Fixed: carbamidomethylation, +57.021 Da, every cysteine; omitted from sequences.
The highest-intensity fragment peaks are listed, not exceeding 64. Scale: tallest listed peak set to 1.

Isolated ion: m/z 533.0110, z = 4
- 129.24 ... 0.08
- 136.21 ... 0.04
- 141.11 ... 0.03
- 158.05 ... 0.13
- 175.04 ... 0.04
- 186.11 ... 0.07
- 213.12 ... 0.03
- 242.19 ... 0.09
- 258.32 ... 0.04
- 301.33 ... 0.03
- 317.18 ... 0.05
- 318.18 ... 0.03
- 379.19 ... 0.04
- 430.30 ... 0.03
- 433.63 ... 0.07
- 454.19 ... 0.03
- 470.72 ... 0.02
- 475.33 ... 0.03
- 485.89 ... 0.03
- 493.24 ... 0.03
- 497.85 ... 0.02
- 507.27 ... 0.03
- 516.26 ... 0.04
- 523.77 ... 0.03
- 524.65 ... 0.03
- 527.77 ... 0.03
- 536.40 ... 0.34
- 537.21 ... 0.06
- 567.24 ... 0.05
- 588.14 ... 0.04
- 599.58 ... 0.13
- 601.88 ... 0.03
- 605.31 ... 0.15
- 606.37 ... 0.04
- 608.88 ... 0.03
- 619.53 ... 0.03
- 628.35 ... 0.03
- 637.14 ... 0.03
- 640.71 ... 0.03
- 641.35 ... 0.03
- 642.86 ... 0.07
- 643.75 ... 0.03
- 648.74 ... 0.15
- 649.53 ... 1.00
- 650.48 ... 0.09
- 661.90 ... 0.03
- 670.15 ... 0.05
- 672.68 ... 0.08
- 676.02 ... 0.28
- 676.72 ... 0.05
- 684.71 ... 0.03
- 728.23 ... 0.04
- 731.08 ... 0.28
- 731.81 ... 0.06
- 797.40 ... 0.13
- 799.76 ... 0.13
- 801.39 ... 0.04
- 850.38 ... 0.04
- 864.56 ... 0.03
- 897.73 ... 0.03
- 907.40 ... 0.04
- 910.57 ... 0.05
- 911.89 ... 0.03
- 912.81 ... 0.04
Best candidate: NAMNTHYPEPTRIESVNR
Conf.: secure
Mods: none
Molecular formula: C89H141N29O30S
Calculated monoisotopic mass: 2128.0120 Da
Precursor error: +1.4 ppm
Matched intensity: 51%
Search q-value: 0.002
Source protein: Acetolactate synthase small subunit (ilvN, A0A1S1P219)
Precursor neutral mass: 2128.015 Da
Ion assignments: Imm-Y = 136.21; a2 or y1-NH3 = 158.05; y1 = 175.04; b2 = 186.11; b3 = 317.18; y4 = 475.33; y9^2+ = 536.40; y15^3+ = 605.31; y16^3+ = 648.74; y11^2+ = 649.53; y17^3+ = 672.68; y12^2+ = 731.08; y13^2+ = 799.76

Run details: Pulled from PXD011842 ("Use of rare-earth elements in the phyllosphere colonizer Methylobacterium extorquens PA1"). Taxon: Methylorubrum extorquens PA1. Protease: trypsin. MS/MS on Orbitrap Fusion, fragmentation by HCD. Low-resolution MS/MS; allow 0.5 m/z on fragment masses.